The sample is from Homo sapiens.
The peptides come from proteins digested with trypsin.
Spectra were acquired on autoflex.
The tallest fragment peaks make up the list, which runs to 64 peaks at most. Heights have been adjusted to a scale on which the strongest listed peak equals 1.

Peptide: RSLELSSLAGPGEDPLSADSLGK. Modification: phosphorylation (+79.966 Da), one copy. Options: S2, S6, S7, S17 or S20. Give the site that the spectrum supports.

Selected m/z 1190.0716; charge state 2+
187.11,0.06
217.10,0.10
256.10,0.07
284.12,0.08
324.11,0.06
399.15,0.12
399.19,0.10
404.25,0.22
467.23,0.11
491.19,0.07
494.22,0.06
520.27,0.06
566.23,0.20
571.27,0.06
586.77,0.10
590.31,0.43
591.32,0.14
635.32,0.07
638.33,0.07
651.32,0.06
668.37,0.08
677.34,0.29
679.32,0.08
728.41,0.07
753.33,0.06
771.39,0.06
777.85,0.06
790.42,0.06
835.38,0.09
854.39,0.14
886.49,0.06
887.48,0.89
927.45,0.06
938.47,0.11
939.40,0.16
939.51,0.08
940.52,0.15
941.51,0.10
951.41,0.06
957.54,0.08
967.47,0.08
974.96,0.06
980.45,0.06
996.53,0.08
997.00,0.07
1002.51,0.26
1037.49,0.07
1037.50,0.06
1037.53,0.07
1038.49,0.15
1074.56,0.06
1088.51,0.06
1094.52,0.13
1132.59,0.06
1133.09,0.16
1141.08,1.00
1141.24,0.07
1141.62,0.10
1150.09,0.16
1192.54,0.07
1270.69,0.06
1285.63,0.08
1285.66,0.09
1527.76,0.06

It is S2, and not S6, that fits b2 at 324.11, b4 at 566.23 and b5 at 679.32. Putting the modification on S2 matches b2 at 324.11, b4 at 566.23 and b5 at 679.32; putting it on S7 does not. S2, not S17, is consistent with y7 at 677.34, y9 at 887.48 and y10 at 1002.51. The modification lies on S2, hence RS(ph)LELSSLAGPGEDPLSADSLGK.

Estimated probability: 98%
Interpreted peaks:
404.25,y4
590.31,y6
677.34,y7
790.42,y8
887.48,y9
1002.51,y10
1285.63,y13
324.11,b2
566.23,b4
679.32,b5
1037.50,b9
1094.52,b10
1088.51,b21++
187.11,y2-NH3
668.37,b6-H3PO4
835.38,b7-H2O
939.51,b9-H3PO4
996.53,b10-H3PO4
651.32,a5
1141.08,parent-H3PO4++
284.12,PGE internal
399.15,PGED internal
571.27,PLSADS internal